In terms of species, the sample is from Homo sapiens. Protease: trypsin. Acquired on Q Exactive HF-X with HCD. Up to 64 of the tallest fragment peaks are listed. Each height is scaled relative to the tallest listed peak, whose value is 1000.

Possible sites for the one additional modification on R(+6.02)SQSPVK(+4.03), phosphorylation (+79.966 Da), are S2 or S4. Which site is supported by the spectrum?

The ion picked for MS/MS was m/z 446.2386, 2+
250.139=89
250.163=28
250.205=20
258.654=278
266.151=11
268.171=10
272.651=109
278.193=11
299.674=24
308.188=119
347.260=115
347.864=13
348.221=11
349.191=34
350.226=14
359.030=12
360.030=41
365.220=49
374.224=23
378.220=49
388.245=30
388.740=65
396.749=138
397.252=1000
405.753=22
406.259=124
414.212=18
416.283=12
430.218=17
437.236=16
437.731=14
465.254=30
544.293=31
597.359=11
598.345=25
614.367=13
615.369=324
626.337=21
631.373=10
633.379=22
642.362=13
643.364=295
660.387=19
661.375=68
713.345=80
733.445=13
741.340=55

The modification is on S4: R(+6.02)SQS(+79.97)PVK(+4.03). Compatible with b2 at 250.163 and b3 at 378.220: S4. Not compatible: S2.

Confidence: high, 99%
Assigned peaks: [(250.163, "b2"), (250.205, "y2"), (272.651, "b5-H3PO4^2+"), (347.260, "y3"), (350.226, "a3"), (378.220, "b3"), (397.252, "p-H3PO4^2+"), (416.283, "y4-H3PO4"), (437.236, "p-H2O^2+"), (437.731, "p-NH3^2+"), (544.293, "b5-H3PO4"), (631.373, "y6-H3PO4"), (643.364, "b6-H3PO4"), (713.345, "a6"), (741.340, "b6")]